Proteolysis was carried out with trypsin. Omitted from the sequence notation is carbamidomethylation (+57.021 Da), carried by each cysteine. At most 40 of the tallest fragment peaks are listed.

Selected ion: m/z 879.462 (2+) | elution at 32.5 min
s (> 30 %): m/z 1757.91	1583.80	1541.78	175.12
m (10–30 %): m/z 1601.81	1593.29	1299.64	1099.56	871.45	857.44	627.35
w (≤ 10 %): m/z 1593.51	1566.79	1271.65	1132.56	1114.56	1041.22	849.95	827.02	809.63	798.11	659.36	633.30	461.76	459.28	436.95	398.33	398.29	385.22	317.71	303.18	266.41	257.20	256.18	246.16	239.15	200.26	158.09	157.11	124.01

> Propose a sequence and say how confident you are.
VRELETELEAEQRR
Assignment confidence: very high, 99%
Other possibilities: none in contention

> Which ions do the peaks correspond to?
y1-H2O: 157.11
y1-NH3: 158.09
y1: 175.12
b2-NH3: 239.15
b2: 256.18
b3: 385.22
y3: 459.28
b5: 627.35
y5: 659.36
b7: 857.44
b9: 1099.56
y9-NH3: 1114.56
a11: 1271.65
b11: 1299.64
b13: 1583.80
precursor: 1757.91

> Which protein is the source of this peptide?
Paramyosin (A0A3Q0KIP4), residues 1805 to 1818 (not unique: other genes encoding it, 1).

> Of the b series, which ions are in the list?
b2, b3, b5, b7, b9, b11 and b13.

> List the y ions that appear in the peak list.
y1, y3 and y5.

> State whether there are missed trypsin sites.
Yes, 2: after R2 and R13.